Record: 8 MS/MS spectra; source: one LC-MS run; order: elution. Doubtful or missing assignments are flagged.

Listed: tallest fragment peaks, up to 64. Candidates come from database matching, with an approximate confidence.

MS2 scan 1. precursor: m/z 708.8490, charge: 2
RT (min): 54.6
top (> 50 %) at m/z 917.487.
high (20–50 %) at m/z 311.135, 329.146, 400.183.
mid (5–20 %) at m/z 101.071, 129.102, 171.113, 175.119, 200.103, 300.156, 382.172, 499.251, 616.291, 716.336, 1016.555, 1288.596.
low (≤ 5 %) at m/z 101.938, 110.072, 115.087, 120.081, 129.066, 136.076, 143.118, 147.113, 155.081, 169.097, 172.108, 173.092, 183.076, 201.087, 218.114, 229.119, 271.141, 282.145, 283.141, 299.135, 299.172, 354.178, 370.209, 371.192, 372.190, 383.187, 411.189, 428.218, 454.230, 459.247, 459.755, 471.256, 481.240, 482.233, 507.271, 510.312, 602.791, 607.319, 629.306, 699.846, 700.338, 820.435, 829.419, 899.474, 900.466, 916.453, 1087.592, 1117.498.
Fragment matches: Imm-F 120.081, Imm-Y 136.076, b2-NH3 169.097, y1 175.119, y4 482.233, y10++ 616.291, y5 629.306, precursor-H2O++ 699.846, precursor-NH3++ 700.338, y6 716.336, y7 829.419, y8 916.453, y9-NH3 1117.498, y11 1288.596
Proposed peptide: KGPW[Dioxidation]SLSFSYGR, 0.40
Observed mass: 1415.683 Da

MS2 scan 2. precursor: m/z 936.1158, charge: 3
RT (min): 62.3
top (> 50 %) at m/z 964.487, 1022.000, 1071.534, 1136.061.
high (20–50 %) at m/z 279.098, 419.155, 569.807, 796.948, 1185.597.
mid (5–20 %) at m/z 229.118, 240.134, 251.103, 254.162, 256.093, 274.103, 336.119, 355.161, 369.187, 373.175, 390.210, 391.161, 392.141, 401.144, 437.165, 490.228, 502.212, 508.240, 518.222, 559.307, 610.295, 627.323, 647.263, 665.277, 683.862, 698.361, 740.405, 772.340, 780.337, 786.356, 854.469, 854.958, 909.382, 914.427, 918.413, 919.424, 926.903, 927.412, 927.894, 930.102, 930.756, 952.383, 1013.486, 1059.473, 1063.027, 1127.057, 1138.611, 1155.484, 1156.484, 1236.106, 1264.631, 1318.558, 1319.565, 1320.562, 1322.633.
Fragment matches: internal VE 229.118, a2 251.103, internal DGT-H2O 256.093, internal DGT 274.103, b2 279.098, b3 336.119, internal DGTV 373.175, y7-H2O++ 390.210, b4-H2O 419.155, b4 437.165, b5-H2O 518.222, y10++ 569.807, y11++ 627.323, b6-H2O 647.263, b6 665.277, y12++ 683.862, y6 698.361, y13++ 740.405, y14++ 796.948, y15++ 854.469, precursor-H2O+++ 930.102, y17++ 964.487, y18-NH3++ 1013.486, y18++ 1022.000, y19-NH3++ 1063.027, y19++ 1071.534, y20-H2O++ 1127.057, y20++ 1136.061, y10 1138.611, y21++ 1185.597, y22++ 1236.106, y23++ 1264.631
Proposed peptide: YDGTVEVDGM[Dioxidation]DLILDGQRVPTSHTR, 0.85
Modified residues: dioxidation on M10
Observed mass: 2805.326 Da

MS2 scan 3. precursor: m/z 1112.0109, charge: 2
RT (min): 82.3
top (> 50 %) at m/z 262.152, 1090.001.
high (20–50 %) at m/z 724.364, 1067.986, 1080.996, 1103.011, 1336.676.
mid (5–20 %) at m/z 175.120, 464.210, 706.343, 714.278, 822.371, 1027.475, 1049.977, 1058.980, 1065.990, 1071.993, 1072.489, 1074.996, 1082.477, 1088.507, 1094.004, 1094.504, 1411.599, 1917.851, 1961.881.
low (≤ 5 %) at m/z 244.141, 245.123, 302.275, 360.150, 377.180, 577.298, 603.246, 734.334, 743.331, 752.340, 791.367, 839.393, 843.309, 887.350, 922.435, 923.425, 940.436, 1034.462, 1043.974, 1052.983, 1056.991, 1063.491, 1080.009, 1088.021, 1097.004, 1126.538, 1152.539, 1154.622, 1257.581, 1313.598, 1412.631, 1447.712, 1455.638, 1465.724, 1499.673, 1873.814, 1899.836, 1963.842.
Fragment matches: y1 175.120, y2-H2O 244.141, y2-NH3 245.123, y2 262.152, y3-NH3 360.150, y3 377.180, y4 464.210, y5 577.298, y6 724.364, y7-NH3 822.371, y7 839.393, b8 887.350, y8-H2O 922.435, y8-NH3 923.425, y8 940.436, y9 1027.475, y19-NH3++ 1074.996, precursor-H2O++ 1103.011, y10 1126.538, y12 1336.676, y13-H2O 1447.712, y13 1465.724, b14 1499.673, b18 1961.881
Proposed peptide: GVIGYTEEPLVSTDFISDSR, carrying a calcium ion in place of two protons (+37.947 Da) at an undetermined site, 0.90
Observed mass: 2222.007 Da

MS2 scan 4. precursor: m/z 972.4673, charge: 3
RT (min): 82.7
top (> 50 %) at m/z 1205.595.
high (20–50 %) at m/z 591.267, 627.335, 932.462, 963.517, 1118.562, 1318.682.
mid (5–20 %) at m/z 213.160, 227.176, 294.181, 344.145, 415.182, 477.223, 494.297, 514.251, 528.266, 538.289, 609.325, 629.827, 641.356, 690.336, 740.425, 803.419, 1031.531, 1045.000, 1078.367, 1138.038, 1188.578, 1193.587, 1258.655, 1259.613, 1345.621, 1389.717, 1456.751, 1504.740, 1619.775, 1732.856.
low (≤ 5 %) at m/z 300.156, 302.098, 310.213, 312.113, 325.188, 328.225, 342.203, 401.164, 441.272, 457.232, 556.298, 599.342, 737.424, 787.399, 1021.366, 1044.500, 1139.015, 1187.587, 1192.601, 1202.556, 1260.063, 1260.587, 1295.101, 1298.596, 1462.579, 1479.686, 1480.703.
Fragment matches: b2 227.176, y2 294.181, b3-H2O 310.213, b3 328.225, y4 494.297, y7 737.424, y9 963.517, y11 1192.601, y14 1479.686
Proposed peptide: ILTANEGEPLNYVSAENDPEGSVSIFK plus a sodium ion in place of a proton (+21.982 Da), site not determined, 0.40
Observed mass: 2914.380 Da

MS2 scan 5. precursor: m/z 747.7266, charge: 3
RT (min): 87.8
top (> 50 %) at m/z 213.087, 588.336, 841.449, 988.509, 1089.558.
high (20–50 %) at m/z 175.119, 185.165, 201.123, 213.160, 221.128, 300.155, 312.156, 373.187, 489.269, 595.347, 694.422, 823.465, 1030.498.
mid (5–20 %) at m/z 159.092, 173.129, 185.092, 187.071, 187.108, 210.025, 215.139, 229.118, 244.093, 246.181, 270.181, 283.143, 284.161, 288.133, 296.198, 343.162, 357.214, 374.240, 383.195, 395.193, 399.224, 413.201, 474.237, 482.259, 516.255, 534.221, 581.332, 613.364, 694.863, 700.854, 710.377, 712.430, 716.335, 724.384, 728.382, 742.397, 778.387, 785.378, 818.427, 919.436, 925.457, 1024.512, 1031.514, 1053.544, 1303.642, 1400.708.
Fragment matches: internal TV-CO 173.129, internal PD-CO 185.092, a2 185.165, internal GE 187.071, internal TV 201.123, internal PD 213.087, b2 213.160, internal LT 215.139, internal VE 229.118, internal DQ 244.093, y2 246.181, b3 270.181, internal LGE 300.155, internal PDV 312.156, internal VDQ 343.162, y3-NH3 357.214, y3 374.240, b4 399.224, internal PDVT 413.201, y4 489.269, y5 588.336, b6-H2O 595.347, b6 613.364, b7-H2O 694.422, y13++ 700.854, b7 712.430, b8-H2O 823.465, y8 841.449, y9 988.509, b10 1053.544, y10 1089.558, y12 1303.642
Proposed peptide: VLGELTVEPDVTFN[Ammonia-loss]GVVDQVK, 0.70
Observed mass: 2240.158 Da

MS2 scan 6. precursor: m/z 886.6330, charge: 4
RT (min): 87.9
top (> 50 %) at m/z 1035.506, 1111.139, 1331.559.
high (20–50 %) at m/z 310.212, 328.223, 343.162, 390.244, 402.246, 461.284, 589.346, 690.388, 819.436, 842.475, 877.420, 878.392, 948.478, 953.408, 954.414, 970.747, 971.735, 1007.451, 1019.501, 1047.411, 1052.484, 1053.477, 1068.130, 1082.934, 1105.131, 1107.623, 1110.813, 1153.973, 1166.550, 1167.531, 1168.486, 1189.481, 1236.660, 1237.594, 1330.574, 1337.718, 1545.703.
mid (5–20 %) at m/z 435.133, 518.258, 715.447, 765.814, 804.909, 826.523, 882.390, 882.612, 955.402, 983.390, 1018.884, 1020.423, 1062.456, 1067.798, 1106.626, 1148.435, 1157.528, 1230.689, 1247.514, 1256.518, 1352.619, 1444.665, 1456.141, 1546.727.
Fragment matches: b3 343.162, y3 390.244, y4 461.284, y9++ 518.258, y5 589.346, y6 690.388, y7 819.436, precursor-NH3++++ 882.390, y8 948.478, y27+++ 970.747, y18++ 1007.451, y9 1035.506, y30+++ 1067.798, y30+++ iso1 1068.130, y31+++ 1110.813, y31+++ iso1 1111.139, y10 1166.550, y11 1237.594, y12 1352.619
Proposed peptide: NVEGSFPGDFTLGGNPFGSSWDAMSEETQASKR, carrying a calcium ion in place of two protons (+37.947 Da) at an undetermined site, 0.40
Observed mass: 3542.503 Da

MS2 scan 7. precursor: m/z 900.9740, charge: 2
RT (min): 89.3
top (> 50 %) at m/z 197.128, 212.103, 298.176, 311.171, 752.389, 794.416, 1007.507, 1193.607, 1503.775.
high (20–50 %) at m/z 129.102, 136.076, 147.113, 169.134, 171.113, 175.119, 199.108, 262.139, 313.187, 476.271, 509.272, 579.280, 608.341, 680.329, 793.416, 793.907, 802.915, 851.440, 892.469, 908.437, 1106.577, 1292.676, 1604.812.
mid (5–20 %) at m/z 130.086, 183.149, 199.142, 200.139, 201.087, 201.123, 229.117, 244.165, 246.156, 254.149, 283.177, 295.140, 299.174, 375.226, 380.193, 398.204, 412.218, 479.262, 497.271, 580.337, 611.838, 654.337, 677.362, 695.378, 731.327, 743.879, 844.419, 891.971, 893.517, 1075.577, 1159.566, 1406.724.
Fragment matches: y1-H2O 129.102, y1-NH3 130.086, y1 147.113, a2 169.134, internal PT-CO 171.113, b2 197.128, internal PT 199.108, internal VV 199.142, internal DL-CO 201.123, internal PN 212.103, internal DL 229.117, y2 262.139, b3 298.176, internal PNV 311.171, y3 375.226, internal PNVS 398.204, internal TPNV 412.218, y4 476.271, internal PNVSV 497.271, b5 509.272, y5 579.280, b6 608.341, b7-H2O 677.362, y6 680.329, b7 695.378, y14-NH3++ 743.879, y14++ 752.389, y7 793.416, y15-H2O++ 793.907, y15++ 802.915, y16++ 851.440, precursor-H2O++ 891.971, precursor-NH3++ 892.469, b9 893.517, y8 908.437, y9 1007.507, y10 1106.577, y11 1193.607, y12 1292.676, y13 1406.724, y14 1503.775, y15 1604.812
Proposed peptide: VPTPNVSVVDLTCTLDK, 0.99
Modified residues: none
Observed mass: 1799.933 Da

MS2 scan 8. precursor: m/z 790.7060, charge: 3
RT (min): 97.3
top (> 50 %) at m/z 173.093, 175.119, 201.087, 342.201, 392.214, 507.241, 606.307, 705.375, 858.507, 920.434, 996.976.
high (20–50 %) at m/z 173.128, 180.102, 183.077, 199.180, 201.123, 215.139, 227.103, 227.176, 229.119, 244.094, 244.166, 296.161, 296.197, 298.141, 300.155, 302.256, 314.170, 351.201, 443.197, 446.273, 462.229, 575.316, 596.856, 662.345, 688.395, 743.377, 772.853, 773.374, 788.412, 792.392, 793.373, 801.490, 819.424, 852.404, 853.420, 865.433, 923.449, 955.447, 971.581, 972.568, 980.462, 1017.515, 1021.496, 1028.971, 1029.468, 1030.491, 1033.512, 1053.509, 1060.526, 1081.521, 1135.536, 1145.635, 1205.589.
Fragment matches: a2 173.093, b2-H2O 183.077, b2 201.087, b3-H2O 296.161, b3 314.170, y4 392.214, b4-H2O 443.197, y5 507.241, y6 606.307, y7 705.375, y18++ 955.447, y19-CH4SO++ 996.976, y19++ 1028.971, y19++ iso1 1029.468
Proposed peptide: EALM[Oxidation]TTVHAMTATQM[Dioxidation]VVDGTSK, 0.20 / EALM[Oxidation]TTVHAM[Dioxidation]TATQMVVDGTSK, 0.15
Observed mass: 2369.096 Da

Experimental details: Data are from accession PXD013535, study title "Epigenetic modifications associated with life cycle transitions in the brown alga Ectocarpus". Taxon: Ectocarpus siliculosus. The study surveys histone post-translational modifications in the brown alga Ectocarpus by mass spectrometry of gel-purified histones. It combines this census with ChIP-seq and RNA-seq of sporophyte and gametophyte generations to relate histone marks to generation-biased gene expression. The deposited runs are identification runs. Sample details: strain: Ec32; material: histones from isolated nuclei; extract: acid-extracted histones, SDS-PAGE gel band, protease digest. The peptides come from proteins digested with trypsin. The mass spectrometer used was Q Exactive HF-X, with HCD as the fragmentation method.